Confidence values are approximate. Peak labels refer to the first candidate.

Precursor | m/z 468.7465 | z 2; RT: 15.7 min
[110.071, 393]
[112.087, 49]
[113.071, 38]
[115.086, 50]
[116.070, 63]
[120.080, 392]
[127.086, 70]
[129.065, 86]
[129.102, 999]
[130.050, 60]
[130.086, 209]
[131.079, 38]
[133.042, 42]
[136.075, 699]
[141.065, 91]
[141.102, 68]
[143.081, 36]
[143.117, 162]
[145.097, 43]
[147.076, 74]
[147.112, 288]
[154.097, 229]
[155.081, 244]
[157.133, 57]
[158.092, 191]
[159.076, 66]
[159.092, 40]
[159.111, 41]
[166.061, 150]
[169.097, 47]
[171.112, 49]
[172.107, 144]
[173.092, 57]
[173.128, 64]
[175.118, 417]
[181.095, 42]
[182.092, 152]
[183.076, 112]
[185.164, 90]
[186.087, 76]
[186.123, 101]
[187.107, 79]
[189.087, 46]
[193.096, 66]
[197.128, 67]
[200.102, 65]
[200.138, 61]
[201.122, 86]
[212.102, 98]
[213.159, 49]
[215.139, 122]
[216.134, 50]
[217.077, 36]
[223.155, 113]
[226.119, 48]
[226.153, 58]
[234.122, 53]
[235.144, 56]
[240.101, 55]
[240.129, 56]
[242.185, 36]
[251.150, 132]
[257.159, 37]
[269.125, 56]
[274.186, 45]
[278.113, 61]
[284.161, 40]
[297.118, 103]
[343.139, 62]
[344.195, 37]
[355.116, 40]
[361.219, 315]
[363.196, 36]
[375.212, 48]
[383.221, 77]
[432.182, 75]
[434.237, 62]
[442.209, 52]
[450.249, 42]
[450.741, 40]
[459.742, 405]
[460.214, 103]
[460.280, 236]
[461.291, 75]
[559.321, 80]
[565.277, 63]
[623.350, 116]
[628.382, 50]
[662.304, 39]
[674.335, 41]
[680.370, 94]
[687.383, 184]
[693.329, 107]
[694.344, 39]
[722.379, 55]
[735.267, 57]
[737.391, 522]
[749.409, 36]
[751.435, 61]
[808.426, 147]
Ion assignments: {"Imm-R-NH3": 112.087, "Imm-Y": 136.075, "y1-NH3": 158.092, "a2": 172.107, "y1": 175.118, "b2-H2O": 182.092, "b2-NH3": 183.076, "internal AGG": 186.087, "b2": 200.102, "b3-NH3": 240.101, "y2-NH3": 257.159, "y2": 274.186, "internal GGY": 278.113, "b4-NH3": 297.118, "y3-NH3": 344.195, "y3": 361.219, "prec-H2O²⁺": 459.742, "y4": 460.280, "y5": 623.350, "y6": 680.370, "y7": 737.391, "y8": 808.426}
Possible identities:
#1 QAGGYVSVR - 99%
Modified residues: none
Theoretical neutral mass: 935.4825 Da
Matched intensity: 36%
Backbone bonds with an ion: 8 of 8
Measured neutral mass: 935.478 Da
Peptide ends: one end was not made by the enzyme
Residues the ladder does not order: none

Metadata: The protein sample was treated with trypsin for digestion. The peptide ions were fragmented by HCD; the mass spectrometer was Orbitrap Exploris 480.